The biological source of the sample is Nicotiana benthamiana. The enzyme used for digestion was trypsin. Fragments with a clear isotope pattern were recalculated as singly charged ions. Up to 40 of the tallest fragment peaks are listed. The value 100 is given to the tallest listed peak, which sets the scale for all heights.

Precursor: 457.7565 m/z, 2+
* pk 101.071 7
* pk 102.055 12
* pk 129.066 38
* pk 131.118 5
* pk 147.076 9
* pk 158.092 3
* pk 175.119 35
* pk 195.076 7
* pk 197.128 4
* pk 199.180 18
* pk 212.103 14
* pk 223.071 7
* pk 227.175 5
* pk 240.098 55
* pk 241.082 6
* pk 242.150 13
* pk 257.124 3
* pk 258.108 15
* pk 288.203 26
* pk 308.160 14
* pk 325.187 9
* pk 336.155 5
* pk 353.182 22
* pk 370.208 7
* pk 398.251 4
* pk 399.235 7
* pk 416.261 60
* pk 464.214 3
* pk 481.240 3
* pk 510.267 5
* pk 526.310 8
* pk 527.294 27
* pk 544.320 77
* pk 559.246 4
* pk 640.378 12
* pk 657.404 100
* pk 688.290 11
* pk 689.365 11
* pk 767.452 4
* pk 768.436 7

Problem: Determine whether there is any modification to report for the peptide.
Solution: No, none.

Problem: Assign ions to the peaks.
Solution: 175.12 y1, 288.20 y2, 416.26 y3, 544.32 y4, 657.40 y5, 258.11 b2, 158.09 y1-NH3, 398.25 y3-H2O, 399.24 y3-NH3, 526.31 y4-H2O, 527.29 y4-NH3, 640.38 y5-NH3, 768.44 y6-NH3, 240.10 b2-H2O, 241.08 b2-NH3, 353.18 b3-H2O, 481.24 b4-H2O, 102.06 a1, 242.15 int(QL), 257.12 int(QQ), 370.21 int(QLQ), 101.07 imm(Q)

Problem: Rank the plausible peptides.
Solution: EQLQQIR, 99%